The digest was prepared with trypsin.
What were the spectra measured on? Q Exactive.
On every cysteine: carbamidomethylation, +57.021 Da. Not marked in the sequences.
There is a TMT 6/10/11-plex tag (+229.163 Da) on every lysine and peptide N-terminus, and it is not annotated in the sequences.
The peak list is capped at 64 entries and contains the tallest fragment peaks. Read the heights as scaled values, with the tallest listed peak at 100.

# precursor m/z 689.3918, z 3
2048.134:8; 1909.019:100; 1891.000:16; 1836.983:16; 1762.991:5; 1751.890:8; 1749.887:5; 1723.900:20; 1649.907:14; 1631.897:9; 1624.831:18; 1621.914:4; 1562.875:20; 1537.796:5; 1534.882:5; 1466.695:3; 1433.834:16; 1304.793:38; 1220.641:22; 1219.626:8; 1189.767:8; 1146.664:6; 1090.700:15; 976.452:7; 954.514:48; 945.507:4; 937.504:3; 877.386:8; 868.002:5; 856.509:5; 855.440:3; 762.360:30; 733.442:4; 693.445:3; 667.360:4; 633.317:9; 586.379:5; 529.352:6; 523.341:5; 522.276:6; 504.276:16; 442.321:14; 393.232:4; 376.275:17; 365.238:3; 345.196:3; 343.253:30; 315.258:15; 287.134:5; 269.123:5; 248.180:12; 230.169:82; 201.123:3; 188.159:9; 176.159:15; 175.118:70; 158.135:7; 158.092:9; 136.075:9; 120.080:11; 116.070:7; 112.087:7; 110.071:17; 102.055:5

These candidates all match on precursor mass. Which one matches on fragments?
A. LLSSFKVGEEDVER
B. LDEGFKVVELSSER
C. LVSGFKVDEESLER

Answer: C
Series b and y, matched ions: 4 for A, 4 for B and 22 for C.

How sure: firm, 99%
Marked peaks:
175.118 y1 +R
504.276 y4 +SLE
633.317 y5 +E
762.360 y6 +E
877.386 y7 +D
976.452 y8 +V
667.360 y9^2 +K
1537.796 y11 +GF
1624.831 y12 +S
1723.900 y13 +V
343.253 b1 +L
442.321 b2 +V
529.352 b3 +S
586.379 b4 +G
733.442 b5 +F
1090.700 b6 +K
1189.767 b7 +V
1304.793 b8 +D
1433.834 b9 +E
1562.875 b10 +E
1649.907 b11 +S
1762.991 b12 +L
158.092 y1-NH3
287.134 y2-NH3
1631.897 b11-H2O
315.258 a1
1534.882 a10
1621.914 a11
201.123 SL internal
102.055 immonium E
112.087 immonium R-NH3
120.080 immonium F
230.169 intact tag